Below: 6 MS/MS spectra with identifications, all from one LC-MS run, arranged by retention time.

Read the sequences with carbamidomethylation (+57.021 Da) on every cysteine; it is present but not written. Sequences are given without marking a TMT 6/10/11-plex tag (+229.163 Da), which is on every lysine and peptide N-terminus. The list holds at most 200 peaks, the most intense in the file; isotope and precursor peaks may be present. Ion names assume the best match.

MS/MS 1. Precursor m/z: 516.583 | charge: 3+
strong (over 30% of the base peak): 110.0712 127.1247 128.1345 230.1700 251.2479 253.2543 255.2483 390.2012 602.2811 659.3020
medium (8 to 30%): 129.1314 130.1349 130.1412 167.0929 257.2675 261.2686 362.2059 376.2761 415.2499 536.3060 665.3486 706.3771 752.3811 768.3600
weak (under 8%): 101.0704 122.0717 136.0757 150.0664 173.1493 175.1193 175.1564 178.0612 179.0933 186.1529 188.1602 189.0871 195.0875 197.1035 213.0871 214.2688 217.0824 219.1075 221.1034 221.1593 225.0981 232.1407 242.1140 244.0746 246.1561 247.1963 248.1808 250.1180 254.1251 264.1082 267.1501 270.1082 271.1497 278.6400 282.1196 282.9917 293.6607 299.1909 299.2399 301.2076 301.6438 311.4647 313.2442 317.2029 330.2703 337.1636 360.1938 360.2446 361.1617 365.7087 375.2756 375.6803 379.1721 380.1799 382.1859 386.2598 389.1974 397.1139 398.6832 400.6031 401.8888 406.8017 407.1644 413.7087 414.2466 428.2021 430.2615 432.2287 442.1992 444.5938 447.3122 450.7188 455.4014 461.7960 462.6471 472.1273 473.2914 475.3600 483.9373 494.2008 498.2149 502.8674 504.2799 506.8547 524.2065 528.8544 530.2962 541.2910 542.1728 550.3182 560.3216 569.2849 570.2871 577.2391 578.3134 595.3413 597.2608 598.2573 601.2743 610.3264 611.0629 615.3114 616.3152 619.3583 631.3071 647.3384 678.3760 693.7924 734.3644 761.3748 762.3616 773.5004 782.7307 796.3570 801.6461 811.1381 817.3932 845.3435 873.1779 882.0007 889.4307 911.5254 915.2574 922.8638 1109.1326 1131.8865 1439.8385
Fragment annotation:
110.0712 → imm(H)
127.1247 → reporter
128.1345 → reporter
129.1314 → reporter
130.1349 → reporter
130.1412 → reporter
167.0929 → int. GH-CO
189.0871 → int. SE-CO
195.0875 → int. GH
197.1035 → int. HS-CO
213.0871 → int. PD
217.0824 → int. SE
225.0981 → int. HS
230.1700 → whole tag
264.1082 → int. GHS-H2O
270.1082 → int. PDG
282.1196 → int. GHS
362.2059 → a1
376.2761 → y1
390.2012 → b1
398.6832 → b5++
407.1644 → int. PDGH
442.1992 → b6++
494.2008 → int. PDGHS
536.3060 → y2
602.2811 → b3
631.3071 → a4
647.3384 → y3-H2O
659.3020 → b4
665.3486 → y3
734.3644 → y4-H2O
752.3811 → y4
796.3570 → b5
Top candidate: CPDGHSECK (prob. 0.99)

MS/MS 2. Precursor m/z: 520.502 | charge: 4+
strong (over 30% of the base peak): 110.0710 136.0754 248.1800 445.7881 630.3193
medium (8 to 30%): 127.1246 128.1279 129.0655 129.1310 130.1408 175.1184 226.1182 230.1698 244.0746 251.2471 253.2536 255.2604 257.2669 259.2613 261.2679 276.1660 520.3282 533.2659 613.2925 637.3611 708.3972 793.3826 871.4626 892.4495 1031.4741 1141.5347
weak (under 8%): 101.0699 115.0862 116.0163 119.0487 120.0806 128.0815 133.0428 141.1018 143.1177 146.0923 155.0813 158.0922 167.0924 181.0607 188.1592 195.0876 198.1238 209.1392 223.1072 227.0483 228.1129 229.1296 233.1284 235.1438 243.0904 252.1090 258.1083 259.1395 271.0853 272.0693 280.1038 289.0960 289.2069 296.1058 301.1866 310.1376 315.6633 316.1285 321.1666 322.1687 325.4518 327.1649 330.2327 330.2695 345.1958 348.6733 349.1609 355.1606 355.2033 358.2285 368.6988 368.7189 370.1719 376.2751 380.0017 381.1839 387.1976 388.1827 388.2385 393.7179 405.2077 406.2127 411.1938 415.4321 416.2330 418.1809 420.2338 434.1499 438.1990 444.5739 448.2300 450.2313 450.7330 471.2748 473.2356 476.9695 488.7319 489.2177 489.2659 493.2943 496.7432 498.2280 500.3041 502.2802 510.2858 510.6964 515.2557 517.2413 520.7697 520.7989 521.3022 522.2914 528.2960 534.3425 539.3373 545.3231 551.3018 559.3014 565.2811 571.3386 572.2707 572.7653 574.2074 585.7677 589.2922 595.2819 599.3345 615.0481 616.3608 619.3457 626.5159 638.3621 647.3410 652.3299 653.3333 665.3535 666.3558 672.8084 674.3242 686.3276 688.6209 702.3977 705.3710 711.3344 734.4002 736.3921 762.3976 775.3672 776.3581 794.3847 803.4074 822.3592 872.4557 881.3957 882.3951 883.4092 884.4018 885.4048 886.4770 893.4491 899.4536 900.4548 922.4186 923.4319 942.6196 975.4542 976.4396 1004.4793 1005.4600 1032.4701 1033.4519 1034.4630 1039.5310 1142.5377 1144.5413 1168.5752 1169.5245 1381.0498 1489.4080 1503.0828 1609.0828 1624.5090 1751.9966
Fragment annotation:
101.0699 → imm(Q)
110.0710 → imm(H)
127.1246 → reporter
128.1279 → reporter
129.1310 → reporter
130.1408 → reporter
133.0428 → imm(C(cam))
136.0754 → imm(Y)
158.0922 → y1-NH3
175.1184 → y1
230.1698 → whole tag
252.1090 → int. GGH
259.1395 → y2-NH3
276.1660 → y2
315.6633 → y5++
330.2327 → a1
349.1609 → int. PGGH
355.1606 → int. PQE
358.2285 → b1
387.1976 → y3-H2O
388.1827 → y3-NH3
405.2077 → y3
406.2127 → y3 iso1
448.2300 → int. PGGHV
515.2557 → y8++
533.2659 → y4
585.7677 → b9-NH3++
613.2925 → y5-NH3
630.3193 → y5
775.3672 → y6-H2O
776.3581 → y6-NH3
793.3826 → y6
794.3847 → y6 iso1
822.3592 → b5-NH3
892.4495 → y7
893.4491 → y7 iso1
975.4542 → b7-H2O
976.4396 → b7-NH3
1033.4519 → b8-NH3
1034.4630 → b8-NH3 iso1
1169.5245 → b9-H2O
Top candidate: QCYASPGGHVYPQETR (prob. 0.99)

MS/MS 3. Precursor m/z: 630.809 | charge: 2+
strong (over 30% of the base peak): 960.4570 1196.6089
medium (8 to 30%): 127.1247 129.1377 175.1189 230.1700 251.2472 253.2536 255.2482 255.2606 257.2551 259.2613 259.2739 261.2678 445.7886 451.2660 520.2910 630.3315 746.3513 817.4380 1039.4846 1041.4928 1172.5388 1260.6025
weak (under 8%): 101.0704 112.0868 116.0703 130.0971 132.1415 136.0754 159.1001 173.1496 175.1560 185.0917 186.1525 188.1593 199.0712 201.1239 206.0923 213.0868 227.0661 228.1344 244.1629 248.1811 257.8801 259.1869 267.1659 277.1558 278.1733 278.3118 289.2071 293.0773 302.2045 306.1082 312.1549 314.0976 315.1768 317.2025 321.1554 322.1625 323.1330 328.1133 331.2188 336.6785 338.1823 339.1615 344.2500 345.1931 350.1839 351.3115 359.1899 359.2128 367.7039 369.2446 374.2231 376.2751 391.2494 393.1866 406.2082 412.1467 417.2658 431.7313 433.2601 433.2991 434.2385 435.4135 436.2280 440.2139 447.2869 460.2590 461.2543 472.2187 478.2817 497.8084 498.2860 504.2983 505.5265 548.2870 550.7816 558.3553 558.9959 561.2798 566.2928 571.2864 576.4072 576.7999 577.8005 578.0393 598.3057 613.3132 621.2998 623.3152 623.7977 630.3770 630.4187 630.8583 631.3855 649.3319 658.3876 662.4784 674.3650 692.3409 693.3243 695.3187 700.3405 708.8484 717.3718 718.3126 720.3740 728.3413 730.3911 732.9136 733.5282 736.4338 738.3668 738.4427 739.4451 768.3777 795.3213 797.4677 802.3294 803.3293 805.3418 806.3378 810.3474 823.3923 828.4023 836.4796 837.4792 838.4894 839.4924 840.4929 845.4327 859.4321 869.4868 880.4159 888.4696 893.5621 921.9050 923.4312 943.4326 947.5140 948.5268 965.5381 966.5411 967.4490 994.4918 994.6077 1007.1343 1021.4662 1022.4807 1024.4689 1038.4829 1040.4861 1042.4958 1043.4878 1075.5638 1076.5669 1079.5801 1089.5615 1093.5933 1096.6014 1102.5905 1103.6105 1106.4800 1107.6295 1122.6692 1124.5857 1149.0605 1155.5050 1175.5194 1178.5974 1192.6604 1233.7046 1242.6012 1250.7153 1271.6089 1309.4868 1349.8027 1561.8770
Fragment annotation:
112.0868 → imm(R-NH3)
127.1247 → reporter
129.1377 → reporter
136.0754 → imm(Y)
175.1189 → y1
230.1700 → whole tag
289.2071 → a1
317.2025 → b1
321.1554 → y2-NH3
338.1823 → y2
374.2231 → b2
433.2601 → a3
434.2385 → y3-NH3
451.2660 → y3
461.2543 → b3
520.2910 → a4
548.2870 → b4
566.2928 → y4
649.3319 → y5-CH4SO
695.3187 → b5
746.3513 → b6-CH4SO
810.3474 → b6
823.3923 → y7-CH4SO
859.4321 → b7-CH4SO
880.4159 → y8-CH4SO
923.4312 → b7
1260.6025 → parent
Top candidate: SGSSM(ox)DIYR (prob. 0.90)
Looks chimeric with: REDSQDPDVQQTCKK, 4+, precursor 631.09. Ions: y1 376.2751, b4 717.3718, y2 733.5282, b5 845.4327, y3 893.5621, b6 960.4570, y4 994.6077, y5 1122.6692, b8 1172.5388, b9 1271.6089, y7 1349.8027, y9 1561.8770

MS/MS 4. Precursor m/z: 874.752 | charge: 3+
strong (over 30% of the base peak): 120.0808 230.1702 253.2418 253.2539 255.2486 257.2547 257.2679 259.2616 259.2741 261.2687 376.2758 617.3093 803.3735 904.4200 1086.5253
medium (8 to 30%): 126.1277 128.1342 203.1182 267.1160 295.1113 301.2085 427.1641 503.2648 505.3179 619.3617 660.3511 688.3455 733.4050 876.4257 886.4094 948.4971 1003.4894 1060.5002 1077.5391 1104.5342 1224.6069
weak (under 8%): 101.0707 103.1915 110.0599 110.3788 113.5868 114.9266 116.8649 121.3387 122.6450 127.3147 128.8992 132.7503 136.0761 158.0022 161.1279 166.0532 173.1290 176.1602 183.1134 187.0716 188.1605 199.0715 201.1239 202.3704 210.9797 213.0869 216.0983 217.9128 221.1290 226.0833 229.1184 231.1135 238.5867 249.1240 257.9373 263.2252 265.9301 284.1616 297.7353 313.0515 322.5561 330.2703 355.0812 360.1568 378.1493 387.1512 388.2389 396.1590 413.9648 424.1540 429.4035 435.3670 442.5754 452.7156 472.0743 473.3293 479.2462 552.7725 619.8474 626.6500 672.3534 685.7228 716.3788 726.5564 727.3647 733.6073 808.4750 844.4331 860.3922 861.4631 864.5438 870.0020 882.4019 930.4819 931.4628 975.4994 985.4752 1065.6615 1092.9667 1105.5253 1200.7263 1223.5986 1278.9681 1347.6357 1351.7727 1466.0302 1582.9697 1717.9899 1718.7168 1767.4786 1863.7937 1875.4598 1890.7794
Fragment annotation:
101.0707 → imm(Q)
120.0808 → imm(F)
126.1277 → reporter
128.1342 → reporter
173.1290 → int. TV-CO
183.1134 → int. TV-H2O
187.0716 → int. AD
201.1239 → int. TV
216.0983 → int. SQ
221.1290 → int. TF-CO
230.1702 → whole tag
231.1135 → int. TF-H2O
249.1240 → int. TF
267.1160 → int. FM(ox)-CO
295.1113 → int. FM(ox)
301.2085 → b1
376.2758 → y1
378.1493 → int. TFM(ox)-H2O
388.2389 → b2
396.1590 → int. TFM(ox)
424.1540 → int. M(ox)FE
503.2648 → b3
505.3179 → y2
617.3093 → b4
619.3617 → y3
660.3511 → a5
688.3455 → b5
716.3788 → y4-NH3
733.4050 → y4
803.3735 → b6
844.4331 → y5-NH3
861.4631 → y5
876.4257 → a7
886.4094 → b7-H2O
904.4200 → b7
930.4819 → y6-H2O
931.4628 → y6-NH3
948.4971 → y6
975.4994 → a8
985.4752 → b8-H2O
1003.4894 → b8
1060.5002 → y16++
1077.5391 → y7
1086.5253 → b9-H2O
1104.5342 → b9
1224.6069 → y8
Top candidate: ASDNADTVTFM(ox)FESQNNEK (prob. 0.99)

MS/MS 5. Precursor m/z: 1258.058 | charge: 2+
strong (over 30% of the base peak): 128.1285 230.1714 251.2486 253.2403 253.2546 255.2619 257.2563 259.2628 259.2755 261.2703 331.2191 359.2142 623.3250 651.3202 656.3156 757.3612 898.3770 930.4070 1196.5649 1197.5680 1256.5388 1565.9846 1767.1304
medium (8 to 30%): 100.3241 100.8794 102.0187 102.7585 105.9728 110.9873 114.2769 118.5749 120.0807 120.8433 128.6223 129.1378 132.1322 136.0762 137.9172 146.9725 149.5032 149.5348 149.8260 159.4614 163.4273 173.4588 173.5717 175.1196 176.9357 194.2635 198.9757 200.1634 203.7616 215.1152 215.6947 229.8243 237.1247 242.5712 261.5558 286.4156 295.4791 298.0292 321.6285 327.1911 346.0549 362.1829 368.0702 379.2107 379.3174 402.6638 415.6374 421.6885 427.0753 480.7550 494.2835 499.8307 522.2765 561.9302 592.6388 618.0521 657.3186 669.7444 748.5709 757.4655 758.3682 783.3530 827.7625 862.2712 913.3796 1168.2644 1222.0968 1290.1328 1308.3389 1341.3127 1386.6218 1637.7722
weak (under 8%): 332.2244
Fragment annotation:
120.0807 → imm(F)
128.1285 → reporter
129.1378 → reporter
136.0762 → imm(Y)
175.1196 → y1
215.1152 → y2-NH3
230.1714 → whole tag
331.2191 → a1
332.2244 → a1 iso1
359.2142 → b1
362.1829 → y3-NH3
379.2107 → y3
494.2835 → a2
522.2765 → b2
623.3250 → a3
651.3202 → b3
656.3156 → y6
657.3186 → y6 iso1
757.3612 → y7
758.3682 → y7 iso1
898.3770 → b5
1196.5649 → y12-CH4SO
1197.5680 → y12-CH4SO iso1
Top candidate: EYECSLEDALM(ox)GDTGGYFGR (prob. 0.90)

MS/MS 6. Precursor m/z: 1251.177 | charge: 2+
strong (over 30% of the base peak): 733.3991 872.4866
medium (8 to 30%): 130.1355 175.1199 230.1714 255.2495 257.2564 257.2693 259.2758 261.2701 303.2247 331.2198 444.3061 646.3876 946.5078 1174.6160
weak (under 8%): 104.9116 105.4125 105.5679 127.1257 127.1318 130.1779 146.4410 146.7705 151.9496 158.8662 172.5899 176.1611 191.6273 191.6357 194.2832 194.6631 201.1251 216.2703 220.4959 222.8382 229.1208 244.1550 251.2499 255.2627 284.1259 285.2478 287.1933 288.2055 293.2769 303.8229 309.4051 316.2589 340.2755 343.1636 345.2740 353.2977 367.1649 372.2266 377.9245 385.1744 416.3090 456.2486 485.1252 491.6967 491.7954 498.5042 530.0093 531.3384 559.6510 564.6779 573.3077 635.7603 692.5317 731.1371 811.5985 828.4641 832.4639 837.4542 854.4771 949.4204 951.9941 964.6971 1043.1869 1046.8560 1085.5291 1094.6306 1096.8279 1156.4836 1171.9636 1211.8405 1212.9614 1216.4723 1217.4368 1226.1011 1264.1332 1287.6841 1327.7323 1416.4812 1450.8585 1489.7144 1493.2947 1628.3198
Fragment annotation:
127.1257 → reporter
127.1318 → reporter
130.1355 → reporter
175.1199 → y1
201.1251 → int. IS
229.1208 → int. LD
230.1714 → whole tag
284.1259 → int. PEG
288.2055 → y2
303.2247 → a1
331.2198 → b1
343.1636 → int. NLD
372.2266 → y3-NH3
385.1744 → int. PEGT
416.3090 → a2
444.3061 → b2
456.2486 → int. NLDI
531.3384 → b3
646.3876 → y6
733.3991 → b5
832.4639 → b6
854.4771 → y8-H2O
872.4866 → y8
946.5078 → b7
1174.6160 → b9
1287.6841 → b10
1327.7323 → y12
Top candidate: TISSDVNLDILNDPEGTVTLR (prob. 0.90)

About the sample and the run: Sample: Mytilus galloprovincialis. Recorded for this sample: material: oocytes; multiplexed conditions: seawater control, DMSO 1.5 M, ethylene glycol 1.5 M, each cryoprotectant with flash freezing or monitored slow freezing; fraction: 3. Digestion: trypsin. Spectra from LTQ Orbitrap Elite.